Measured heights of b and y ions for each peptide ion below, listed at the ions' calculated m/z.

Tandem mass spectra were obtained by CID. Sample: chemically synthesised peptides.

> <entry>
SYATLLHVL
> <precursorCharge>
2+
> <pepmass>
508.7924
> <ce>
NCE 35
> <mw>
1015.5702
ProductMz I(rel)    Ion
231.170   80        y2
251.103   480       b2
322.140   207       b3
348.226   1         y6^2
368.229   262       y3
383.745   29        y7^2
393.711   25        b7^2
423.187   126       b4
443.245   118       b8^2
465.276   31        y8^2
481.313   564       y4
536.271   189       b5
594.397   210       y5
649.356   117       b6
695.445   428       y6
766.482   999       y7
786.414   170       b7
885.483   142       b8
929.545   2         y8
$$$$

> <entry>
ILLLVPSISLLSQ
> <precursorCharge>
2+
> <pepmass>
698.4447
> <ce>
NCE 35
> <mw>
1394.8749
ProductMz I(rel)    Ion
227.175   9         b2
234.108   31        y2
340.259   44        b3
347.193   15        y3
453.344   81        b4
460.277   12        y4
547.309   131       y5
552.412   693       b5
649.465   4         b6
660.393   5         y6
736.497   5         b7
747.425   5         y7
844.477   999       y8
849.581   137       b8
936.613   7         b9
943.546   98        y9
1049.697  14        b10
1056.630  25        y10
1162.781  83        b11
1169.714  6         y11
1249.813  43        b12
$$$$

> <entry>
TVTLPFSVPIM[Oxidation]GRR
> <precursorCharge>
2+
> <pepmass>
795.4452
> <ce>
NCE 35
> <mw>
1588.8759
ProductMz I(rel)    Ion
302.171   683       b3
331.220   37        y2
388.242   136       y3
415.255   234       b4
422.745   104       y7^2
466.261   102       y8^2
512.308   100       b5
535.277   98        y4
588.321   859       y10^2
644.863   559       y11^2
648.361   81        y5
659.376   442       b6
695.387   704       y12^2
708.389   57        b13^2
744.921   116       y13^2
745.414   898       y6
746.408   680       b7
844.482   200       y7
845.477   260       b8
931.514   197       y8
942.529   50        b9
1055.614  41        b10
1078.583  107       y9
1175.635  999       y10
1202.649  53        b11
1259.670  39        b12
1288.719  61        y11
1389.767  58        y12
1415.771  542       b13
$$$$

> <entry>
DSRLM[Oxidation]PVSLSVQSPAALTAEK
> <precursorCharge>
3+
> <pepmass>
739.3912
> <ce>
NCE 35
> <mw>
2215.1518
ProductMz I(rel)    Ion
276.155   29        y2
281.166   8         y5^2
310.147   7         b5^2
347.193   48        y3
352.203   15        y7^2
359.167   21        b3
400.729   126       y8^2
408.208   30        b7^2
444.245   73        y9^2
448.240   158       y4
451.724   64        b8^2
472.251   17        b4
508.266   256       b9^2
508.275   256       y10^2
551.782   264       b10^2
557.809   54        y11^2
561.324   120       y5
601.316   380       b11^2
601.325   380       y12^2
619.287   169       b5
632.361   74        y6
657.867   93        y13^2
665.345   690       b12^2
701.383   114       y14^2
703.398   111       y7
708.861   999       b13^2
716.340   71        b6
750.917   30        y15^2
757.388   14        b14^2
792.906   44        b15^2
799.443   109       y16^2
800.451   975       y8
815.408   143       b7
828.425   69        b16^2
884.967   128       b17^2
887.483   804       y9
902.440   93        b8
929.503   37        y18^2
935.491   229       b18^2
971.009   206       b19^2
1007.554  29        y19^2
1015.524  848       b9
1015.542  848       y10
1051.070  17        y20^2
1102.556  100       b10
1114.610  65        y11
1201.625  158       b11
1201.642  158       y12
1314.726  5         y13
1329.683  30        b12
1401.758  16        y14
1416.715  24        b13
1500.827  4         y15
$$$$

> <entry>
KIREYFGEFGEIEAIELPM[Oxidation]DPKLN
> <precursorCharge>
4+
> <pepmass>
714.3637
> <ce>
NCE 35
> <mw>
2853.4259
ProductMz I(rel)    Ion
236.150   3         y4^2
242.186   4         b2
246.145   6         y2
264.169   1         b4^2
279.825   4         b6^3
367.181   3         y6^2
374.240   8         y3
398.287   7         b3
415.707   240       y7^2
419.235   3         b6^2
471.293   66        y4
472.250   99        y8^2
490.586   6         b12^3
512.267   19        b8^2
527.330   11        b4
533.600   10        b13^3
536.771   35        y9^2
557.279   86        b14^3
585.801   41        b9^2
586.320   41        y5
593.313   23        y10^2
594.974   170       b15^3
614.311   14        b10^2
628.831   39        y11^2
637.988   387       b16^3
675.682   285       b17^3
678.833   47        b11^2
690.393   48        b5
693.353   44        y12^2
708.033   18        b18^3
733.355   25        y6
735.375   17        b12^2
749.895   6         y13^2
757.045   1         b19^3
795.387   97        b20^3
799.896   107       b13^2
814.416   68        y14^2
827.738   20        b21^3
830.408   500       y7
835.415   310       b14^2
837.462   13        b6
842.927   31        y15^2
871.756   62        y22^3
891.957   178       b15^2
894.483   15        b7
908.131   171       b23^3
916.461   6         y16^2
943.492   67        y8
956.478   999       b16^2
980.982   24        y17^2
1009.493  5         y18^2
1013.020  477       b17^2
1023.526  5         b8
1061.546  5         b18^2
1072.534  35        y9
1083.027  3         y19^2
1135.064  8         b19^2
1164.559  1         y20^2
1170.594  3         b9
1185.618  10        y10
1227.616  8         b10
1256.656  1         y11
1305.151  1         b22^2
1307.131  2         y22^2
$$$$

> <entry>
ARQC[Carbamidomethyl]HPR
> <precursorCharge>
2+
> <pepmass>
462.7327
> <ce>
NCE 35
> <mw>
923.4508
ProductMz I(rel)    Ion
175.119   165       y1
228.146   118       b2
272.172   545       y2
285.134   11        y4^2
327.150   86        b5^2
349.164   45        y5^2
356.204   61        b3
375.677   55        b6^2
409.231   214       y3
427.214   105       y6^2
516.235   106       b4
569.261   247       y4
653.294   999       b5
697.320   519       y5
750.346   142       b6
853.421   4         y6
$$$$

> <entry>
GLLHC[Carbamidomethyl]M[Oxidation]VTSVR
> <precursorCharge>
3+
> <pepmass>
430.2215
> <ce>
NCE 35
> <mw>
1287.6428
ProductMz I(rel)    Ion
171.113   59        b2
175.119   10        y1
181.113   6         y3^2
211.132   1         b4^2
231.637   23        y4^2
274.187   19        y2
281.171   9         y5^2
284.197   12        b3
291.147   2         b5^2
354.689   8         y6^2
361.219   148       y3
364.665   81        b6^2
414.199   317       b7^2
421.256   92        b4
434.704   2         y7^2
462.267   370       y4
464.723   102       b8^2
503.234   113       y8^2
508.239   11        b9^2
557.773   4         b10^2
559.776   999       y9^2
561.336   189       y5
581.286   6         b5
616.318   3         y10^2
708.371   3         y6
728.322   25        b6
827.390   17        b7
868.402   9         y7
928.438   1         b8
$$$$

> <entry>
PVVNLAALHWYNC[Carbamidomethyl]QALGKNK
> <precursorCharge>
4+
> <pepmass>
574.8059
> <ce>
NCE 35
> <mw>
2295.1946
ProductMz I(rel)    Ion
187.124   6         y5^3
197.128   92        b2
223.640   7         y4^2
253.489   3         y7^3
261.156   31        y2
280.182   15        y5^2
296.197   49        b3
306.832   2         y8^3
315.700   7         y6^2
379.730   7         y7^2
399.201   18        y10^3
410.240   41        b4
446.272   145       y4
458.274   123       b9^2
459.745   86        y8^2
461.228   135       y11^3
506.914   143       y12^3
523.324   93        b5
544.609   33        y13^3
551.314   83        b10^2
559.356   250       y5
591.967   90        y15^3
594.361   48        b6
598.298   58        y10^2
629.661   70        y16^3
630.393   205       y6
632.846   61        b11^2
665.398   54        b7
667.676   323       y17^3
679.356   12        b18^3
689.867   152       b12^2
691.338   322       y11^2
700.698   999       y18^3
717.370   6         b19^3
733.721   230       y19^3
758.452   27        y7
759.867   223       y12^2
769.882   22        b13^2
778.482   60        b8
816.409   69        y13^2
833.912   78        b14^2
851.928   108       y14^2
869.430   91        b15^2
887.446   163       y15^2
915.541   19        b9
918.483   9         y8
943.988   36        y16^2
1018.530  2         b18^2
1032.526  6         y9
1050.544  1         y18^2
1075.552  1         b19^2
1264.684  8         b11
1378.727  1         b12
$$$$

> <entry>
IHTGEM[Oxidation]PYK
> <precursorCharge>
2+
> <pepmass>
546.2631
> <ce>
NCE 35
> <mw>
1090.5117
ProductMz I(rel)    Ion
205.113   5         b4^2
251.150   559       b2
310.176   2         y2
343.152   4         b6^2
352.198   109       b3
391.679   5         b7^2
407.229   46        y3
409.219   2         b4
421.192   2         y7^2
473.210   7         b8^2
489.721   418       y8^2
554.264   40        y4
683.307   12        y5
685.297   36        b6
740.328   200       y6
782.350   1         b7
841.376   999       y7
945.413   22        b8
978.435   8         y8
$$$$

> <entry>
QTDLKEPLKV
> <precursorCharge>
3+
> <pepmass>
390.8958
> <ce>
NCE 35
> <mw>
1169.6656
ProductMz I(rel)    Ion
118.086   30        y1
123.594   1         y2^2
180.136   2         y3^2
228.663   123       y4^2
230.114   35        b2
246.181   35        y2
293.184   30        y5^2
293.663   30        b5^2
345.140   141       b3
357.231   103       y6^2
358.185   49        b6^2
359.265   29        y3
413.773   999       y7^2
456.318   314       y4
458.225   23        b4
463.253   15        b8^2
471.287   80        y8^2
521.811   31        y9^2
527.301   82        b9^2
585.361   69        y5
586.320   37        b5
713.456   3         y6
715.362   4         b6
826.540   1         y7
925.499   2         b8
$$$$

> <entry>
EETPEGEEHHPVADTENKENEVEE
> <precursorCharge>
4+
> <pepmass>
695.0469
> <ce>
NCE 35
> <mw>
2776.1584
ProductMz I(rel)    Ion
259.092   188       b2
277.103   115       y2
360.140   10        b3
376.171   37        y3
438.701   1         y7^2
457.193   1         b4
495.722   16        y8^2
505.214   17        y4
553.569   3         b15^3
560.244   2         y9^2
586.235   2         b5
588.234   4         b10^2
596.583   72        b16^3
610.768   11        y10^2
619.257   37        y5
626.282   102       y16^3
634.598   19        b17^3
677.296   46        b18^3
686.294   10        b12^2
720.310   63        b19^3
721.813   11        b13^2
731.317   6         y19^3
748.300   38        y6
753.334   21        y13^2
758.324   46        b20^3
772.300   2         b7
774.332   4         y20^3
779.326   37        b14^2
801.860   999       y14^2
840.365   23        y22^3
876.395   22        y7
883.379   1         y23^3
894.371   87        b16^2
901.342   2         b8
951.393   70        b17^2
990.437   25        y8
1038.401  1         b9
1096.472  1         y19^2
1119.480  2         y9
1136.983  18        b20^2
1175.460  2         b10
1201.504  2         b21^2
1220.528  1         y10
1251.039  1         b22^2
1335.555  1         y11
$$$$

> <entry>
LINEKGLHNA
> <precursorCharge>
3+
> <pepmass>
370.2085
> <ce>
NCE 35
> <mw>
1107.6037
ProductMz I(rel)    Ion
171.082   2         y3^2
204.098   25        y2
227.175   137       b2
256.135   16        y5^2
299.682   10        b5^2
320.182   7         y6^2
328.192   3         b6^2
341.157   24        y3
341.218   24        b3
384.704   9         y7^2
384.734   9         b7^2
441.725   999       y8^2
453.264   32        b8^2
454.241   9         y4
470.261   8         b4
498.267   373       y9^2
510.285   23        b9^2
511.262   50        y5
598.356   3         b5
639.357   8         y6
655.377   1         b6
768.400   4         y7
768.461   4         b7
882.443   1         y8
$$$$

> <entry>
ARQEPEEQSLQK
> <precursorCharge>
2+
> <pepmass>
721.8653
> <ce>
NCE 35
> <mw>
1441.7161
ProductMz I(rel)    Ion
228.146   53        b2
275.171   106       y2
356.175   166       b6^2
356.204   166       b3
388.255   98        y3
420.696   26        b7^2
475.287   231       y4
485.247   875       b4
528.241   224       b9^2
544.267   3         y9^2
582.299   49        b5
584.783   162       b10^2
603.346   260       y5
608.296   9         y10^2
648.813   102       b11^2
686.347   36        y11^2
711.342   424       b6
732.389   164       y6
840.385   711       b7
861.431   25        y7
958.484   869       y8
968.443   486       b8
1055.475  355       b9
1087.527  59        y9
1168.559  999       b10
1215.585  85        y10
1296.618  564       b11
$$$$